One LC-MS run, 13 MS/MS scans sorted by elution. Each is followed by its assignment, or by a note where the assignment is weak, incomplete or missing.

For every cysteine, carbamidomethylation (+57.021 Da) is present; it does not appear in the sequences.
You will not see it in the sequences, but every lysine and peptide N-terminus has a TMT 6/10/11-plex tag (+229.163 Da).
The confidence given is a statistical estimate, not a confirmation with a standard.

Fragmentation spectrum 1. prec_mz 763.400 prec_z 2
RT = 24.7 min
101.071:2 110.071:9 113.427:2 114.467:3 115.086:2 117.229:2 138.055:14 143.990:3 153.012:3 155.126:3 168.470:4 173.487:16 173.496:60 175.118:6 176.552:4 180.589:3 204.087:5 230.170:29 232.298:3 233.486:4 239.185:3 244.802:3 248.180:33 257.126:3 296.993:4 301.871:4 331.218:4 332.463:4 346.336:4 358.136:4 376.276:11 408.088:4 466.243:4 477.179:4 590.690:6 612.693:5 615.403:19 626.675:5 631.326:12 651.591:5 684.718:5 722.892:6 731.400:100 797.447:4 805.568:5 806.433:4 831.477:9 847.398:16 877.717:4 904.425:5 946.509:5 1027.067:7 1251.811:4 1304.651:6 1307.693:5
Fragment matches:
| m/z | ion |
|---|---|
| 376.276 | y1 +K |
| 331.218 | b1 +T |
| 631.326 | b4 +NAD |
| 847.398 | b6 +TD |
| 904.425 | b7 +G |
| 615.403 | y4-CH4SO |
| 831.477 | y6-CH4SO |
| 946.509 | y7-CH4SO |
| 731.400 | precursor-CH4SO²⁺ |
| 230.170 | tag ion |
Candidates:
#1 TNADTDGM(ox)VK (75%)

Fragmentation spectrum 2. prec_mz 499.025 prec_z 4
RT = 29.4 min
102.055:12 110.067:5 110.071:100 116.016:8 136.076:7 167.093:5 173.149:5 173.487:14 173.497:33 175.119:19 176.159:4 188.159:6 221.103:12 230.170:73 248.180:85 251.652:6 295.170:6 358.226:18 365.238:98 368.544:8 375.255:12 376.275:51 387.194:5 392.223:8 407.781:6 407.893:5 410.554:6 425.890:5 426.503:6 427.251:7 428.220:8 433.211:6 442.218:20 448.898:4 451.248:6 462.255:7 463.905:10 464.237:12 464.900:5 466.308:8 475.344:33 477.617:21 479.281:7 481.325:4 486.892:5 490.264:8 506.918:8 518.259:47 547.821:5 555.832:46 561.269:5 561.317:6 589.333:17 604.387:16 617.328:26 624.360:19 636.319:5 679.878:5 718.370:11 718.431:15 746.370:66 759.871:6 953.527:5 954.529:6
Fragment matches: nothing assigned
Candidates: no peptide assigned

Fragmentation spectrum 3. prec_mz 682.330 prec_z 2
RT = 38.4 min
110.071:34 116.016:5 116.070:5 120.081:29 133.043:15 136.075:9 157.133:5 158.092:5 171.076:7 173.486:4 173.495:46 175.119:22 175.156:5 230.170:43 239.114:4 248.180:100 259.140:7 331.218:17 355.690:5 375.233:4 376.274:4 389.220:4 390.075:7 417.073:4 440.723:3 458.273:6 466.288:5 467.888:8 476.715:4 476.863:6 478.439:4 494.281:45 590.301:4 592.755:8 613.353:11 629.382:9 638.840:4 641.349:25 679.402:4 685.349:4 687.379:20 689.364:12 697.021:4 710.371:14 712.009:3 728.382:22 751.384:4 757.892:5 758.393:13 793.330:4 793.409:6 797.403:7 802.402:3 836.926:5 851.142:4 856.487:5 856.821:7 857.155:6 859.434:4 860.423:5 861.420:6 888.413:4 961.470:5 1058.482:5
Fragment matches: nothing assigned
Candidates: none found

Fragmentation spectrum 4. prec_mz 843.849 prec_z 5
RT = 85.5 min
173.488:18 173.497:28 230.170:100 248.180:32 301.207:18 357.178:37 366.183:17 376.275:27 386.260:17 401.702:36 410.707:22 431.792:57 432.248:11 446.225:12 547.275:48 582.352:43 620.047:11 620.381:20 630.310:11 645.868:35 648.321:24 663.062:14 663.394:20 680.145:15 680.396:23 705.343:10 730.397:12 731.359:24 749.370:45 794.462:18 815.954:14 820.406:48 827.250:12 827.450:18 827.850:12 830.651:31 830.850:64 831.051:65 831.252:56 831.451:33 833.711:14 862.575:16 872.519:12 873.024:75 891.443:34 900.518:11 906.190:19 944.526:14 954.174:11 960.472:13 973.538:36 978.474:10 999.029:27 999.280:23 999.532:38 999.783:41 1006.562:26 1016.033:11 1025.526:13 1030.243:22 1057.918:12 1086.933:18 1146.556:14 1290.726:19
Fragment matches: nothing assigned
Candidates: not identified
Several fragments fit a peptide of similar m/z: AMDTTAASM(ox)AVSDEKQDEIPKPSEDKEK (5+), giving y1 376.275, b2 432.248, b3 547.275, b4 648.321, b5 749.370, b6 820.406, y3 862.575, b7 891.443, b8 978.474, y7 1290.726

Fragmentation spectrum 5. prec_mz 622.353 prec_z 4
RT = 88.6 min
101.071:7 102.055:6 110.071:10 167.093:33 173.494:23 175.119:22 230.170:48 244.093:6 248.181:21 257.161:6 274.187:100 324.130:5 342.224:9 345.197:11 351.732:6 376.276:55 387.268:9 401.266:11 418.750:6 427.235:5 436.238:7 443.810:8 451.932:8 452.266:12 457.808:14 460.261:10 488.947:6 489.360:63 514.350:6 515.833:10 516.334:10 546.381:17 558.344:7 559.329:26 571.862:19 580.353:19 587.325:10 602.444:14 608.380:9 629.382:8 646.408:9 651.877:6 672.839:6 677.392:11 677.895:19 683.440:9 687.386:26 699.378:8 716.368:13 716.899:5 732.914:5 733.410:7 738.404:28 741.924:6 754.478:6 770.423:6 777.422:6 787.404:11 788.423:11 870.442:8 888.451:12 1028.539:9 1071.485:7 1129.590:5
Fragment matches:
| m/z | ion |
|---|---|
| 175.119 | y1 +R |
| 274.187 | y2 +V |
| 699.378 | y6 |
| 672.839 | y11²⁺ |
| 345.197 | b1 +D |
| 351.732 | b2²⁺ +K |
| 401.266 | b3²⁺ +V |
| 457.808 | b4²⁺ +I |
| 514.350 | b5²⁺ +L |
| 571.862 | b6²⁺ +D |
| 651.877 | b7²⁺ +C |
| 738.404 | b15³⁺ |
| 257.161 | y2-NH3 |
| 102.055 | imm(E) |
| 230.170 | tag ion |
Candidates:
#1 DKVILDCELSRPNVDVR (90%)
Elemental formula: C101[13C]8H186N28[15N]2O33S | Theoretical neutral mass: 2485.3728 Da | Stretches of unproven order: E8-R11, P12-D15

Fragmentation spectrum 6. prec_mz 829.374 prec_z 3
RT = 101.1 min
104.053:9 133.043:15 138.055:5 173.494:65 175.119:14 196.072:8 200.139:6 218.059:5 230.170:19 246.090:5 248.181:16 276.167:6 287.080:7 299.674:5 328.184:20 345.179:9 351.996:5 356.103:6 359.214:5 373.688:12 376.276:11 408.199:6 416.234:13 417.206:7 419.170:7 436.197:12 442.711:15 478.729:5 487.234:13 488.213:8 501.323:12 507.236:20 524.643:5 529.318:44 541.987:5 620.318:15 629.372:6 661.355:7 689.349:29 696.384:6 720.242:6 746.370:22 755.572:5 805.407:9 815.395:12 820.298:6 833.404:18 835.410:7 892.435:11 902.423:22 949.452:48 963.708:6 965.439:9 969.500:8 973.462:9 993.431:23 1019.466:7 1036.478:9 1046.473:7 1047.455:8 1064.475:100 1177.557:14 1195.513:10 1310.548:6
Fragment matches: nothing assigned
Candidates: no reliable match

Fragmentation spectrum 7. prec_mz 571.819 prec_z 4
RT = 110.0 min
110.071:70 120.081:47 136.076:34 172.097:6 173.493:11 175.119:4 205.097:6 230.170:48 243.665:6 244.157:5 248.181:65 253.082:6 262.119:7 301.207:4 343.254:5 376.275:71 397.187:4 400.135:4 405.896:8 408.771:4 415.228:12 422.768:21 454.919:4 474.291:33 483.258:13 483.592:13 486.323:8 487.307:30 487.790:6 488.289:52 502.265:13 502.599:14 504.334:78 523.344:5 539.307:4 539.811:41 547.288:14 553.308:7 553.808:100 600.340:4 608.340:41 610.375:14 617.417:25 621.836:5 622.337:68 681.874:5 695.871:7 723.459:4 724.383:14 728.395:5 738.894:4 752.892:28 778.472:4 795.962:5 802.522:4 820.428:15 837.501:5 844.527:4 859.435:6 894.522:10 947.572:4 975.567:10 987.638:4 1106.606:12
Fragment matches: nothing assigned
Candidates: unknown

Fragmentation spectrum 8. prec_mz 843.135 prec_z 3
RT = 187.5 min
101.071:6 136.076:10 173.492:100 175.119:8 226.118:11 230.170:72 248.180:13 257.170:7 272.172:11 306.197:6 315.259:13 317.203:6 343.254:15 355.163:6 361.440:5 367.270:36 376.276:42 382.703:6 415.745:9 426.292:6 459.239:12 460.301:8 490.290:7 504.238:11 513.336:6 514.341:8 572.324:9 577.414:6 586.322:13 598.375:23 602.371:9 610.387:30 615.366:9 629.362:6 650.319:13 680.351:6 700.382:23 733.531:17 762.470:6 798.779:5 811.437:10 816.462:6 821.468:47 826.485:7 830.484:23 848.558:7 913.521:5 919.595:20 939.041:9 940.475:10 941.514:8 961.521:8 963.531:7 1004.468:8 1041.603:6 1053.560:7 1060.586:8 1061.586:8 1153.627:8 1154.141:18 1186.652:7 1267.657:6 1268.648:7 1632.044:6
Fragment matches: nothing assigned
Candidates: unknown

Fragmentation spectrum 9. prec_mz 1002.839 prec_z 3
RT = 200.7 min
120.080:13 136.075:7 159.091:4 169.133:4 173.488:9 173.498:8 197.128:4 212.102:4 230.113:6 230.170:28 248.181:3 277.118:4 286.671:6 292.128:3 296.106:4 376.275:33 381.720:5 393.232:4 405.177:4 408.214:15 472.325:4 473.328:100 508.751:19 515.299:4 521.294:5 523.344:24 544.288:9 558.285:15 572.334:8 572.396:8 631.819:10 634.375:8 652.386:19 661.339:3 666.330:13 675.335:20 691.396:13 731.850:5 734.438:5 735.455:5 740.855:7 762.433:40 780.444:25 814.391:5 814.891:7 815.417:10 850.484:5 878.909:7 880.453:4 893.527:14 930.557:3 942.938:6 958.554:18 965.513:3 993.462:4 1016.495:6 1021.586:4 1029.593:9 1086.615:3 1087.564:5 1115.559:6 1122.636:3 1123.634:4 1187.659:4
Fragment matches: nothing assigned
Candidates: unknown

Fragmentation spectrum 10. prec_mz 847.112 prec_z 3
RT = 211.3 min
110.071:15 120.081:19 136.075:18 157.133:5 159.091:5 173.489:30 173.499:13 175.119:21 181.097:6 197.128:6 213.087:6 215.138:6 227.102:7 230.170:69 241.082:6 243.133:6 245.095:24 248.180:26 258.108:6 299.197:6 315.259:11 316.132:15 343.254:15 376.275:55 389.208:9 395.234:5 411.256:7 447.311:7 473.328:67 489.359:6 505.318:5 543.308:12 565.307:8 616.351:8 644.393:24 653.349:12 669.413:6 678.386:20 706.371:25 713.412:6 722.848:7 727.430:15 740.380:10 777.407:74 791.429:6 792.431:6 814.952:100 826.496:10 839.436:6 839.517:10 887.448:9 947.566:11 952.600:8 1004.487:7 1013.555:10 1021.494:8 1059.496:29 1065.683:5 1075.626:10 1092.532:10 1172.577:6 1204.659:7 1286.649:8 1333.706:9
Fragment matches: nothing assigned
Candidates: unknown
Several fragments fit a peptide of similar m/z: QGQYAPM(ox)AIEEQVAVIYAGVR (3+), giving y1 175.119, b3 543.308, y5 565.307, b4 706.371, b5 777.407, y9 947.566, b7 1021.494, y10 1075.626, b8 1092.532, y12 1333.706

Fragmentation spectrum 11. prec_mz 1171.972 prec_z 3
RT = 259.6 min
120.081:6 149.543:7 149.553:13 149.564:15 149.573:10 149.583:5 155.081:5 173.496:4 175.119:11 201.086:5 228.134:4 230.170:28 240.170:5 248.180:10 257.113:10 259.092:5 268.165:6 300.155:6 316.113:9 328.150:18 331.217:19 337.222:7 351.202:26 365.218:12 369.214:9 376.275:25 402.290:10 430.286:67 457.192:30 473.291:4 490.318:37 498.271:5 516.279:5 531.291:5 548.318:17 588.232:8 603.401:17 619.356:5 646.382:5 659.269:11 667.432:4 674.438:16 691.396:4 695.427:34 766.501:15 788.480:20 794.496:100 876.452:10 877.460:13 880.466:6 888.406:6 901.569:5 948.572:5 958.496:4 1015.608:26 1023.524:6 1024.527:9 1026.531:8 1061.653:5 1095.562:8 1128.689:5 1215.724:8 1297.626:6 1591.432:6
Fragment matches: nothing assigned
Candidates: not identified
Several fragments fit a peptide of similar m/z: TVPPAVPGITFLSGGQSEEEASINLNAINK (3+), giving y1 376.275, b2 430.286, y2 490.318, y3 603.401, y4 674.438, b5 695.427, y5 788.480, b6 794.496, y6 901.569, b8 948.572, y7 1015.608, b9 1061.653, y8 1128.689, y9 1215.724

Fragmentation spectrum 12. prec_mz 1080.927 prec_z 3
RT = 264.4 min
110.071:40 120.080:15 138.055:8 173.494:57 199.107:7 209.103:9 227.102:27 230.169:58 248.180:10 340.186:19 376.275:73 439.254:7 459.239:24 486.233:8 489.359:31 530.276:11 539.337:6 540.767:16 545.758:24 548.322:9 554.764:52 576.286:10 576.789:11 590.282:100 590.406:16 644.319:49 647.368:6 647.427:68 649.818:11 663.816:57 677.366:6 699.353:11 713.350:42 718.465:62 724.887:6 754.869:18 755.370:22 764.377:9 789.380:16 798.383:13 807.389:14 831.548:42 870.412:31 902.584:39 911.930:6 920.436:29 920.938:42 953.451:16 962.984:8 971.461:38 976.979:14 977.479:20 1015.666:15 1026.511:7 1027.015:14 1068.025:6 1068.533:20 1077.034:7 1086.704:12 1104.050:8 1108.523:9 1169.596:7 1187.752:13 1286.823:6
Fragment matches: nothing assigned
Candidates: unidentified
Several fragments fit a peptide of similar m/z: NDANPETHAFVTSPEIVTALAIAGTLK (3+), giving y1 376.275, b2 459.239, y2 489.359, b3 530.276, y3 590.406, b4 644.319, y4 647.427, y5 718.465, y6 831.548, b6 870.412, y7 902.584, b7 971.461, y8 1015.666, y9 1086.704, b8 1108.523, y10 1187.752, y11 1286.823

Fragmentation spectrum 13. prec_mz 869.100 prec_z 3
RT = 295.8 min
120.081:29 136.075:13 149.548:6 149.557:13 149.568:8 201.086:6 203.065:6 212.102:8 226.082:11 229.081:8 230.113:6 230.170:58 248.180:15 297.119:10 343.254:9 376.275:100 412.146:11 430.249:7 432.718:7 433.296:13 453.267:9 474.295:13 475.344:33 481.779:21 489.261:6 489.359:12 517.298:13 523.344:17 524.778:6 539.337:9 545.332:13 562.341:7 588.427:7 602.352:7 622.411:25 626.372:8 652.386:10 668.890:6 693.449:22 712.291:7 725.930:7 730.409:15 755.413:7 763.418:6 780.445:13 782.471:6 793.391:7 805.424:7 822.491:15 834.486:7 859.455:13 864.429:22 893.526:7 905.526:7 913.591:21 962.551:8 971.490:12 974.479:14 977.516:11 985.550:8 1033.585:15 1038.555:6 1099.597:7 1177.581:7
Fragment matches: nothing assigned
Candidates: not identified

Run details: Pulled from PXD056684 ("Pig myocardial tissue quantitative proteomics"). The sample was prepared from Sus scrofa domesticus. Sample conditions: strain: Large White; material: myocardial tissue. Proteolysis was carried out with trypsin. Mass spectrometer Orbitrap Fusion, fragmentation HCD.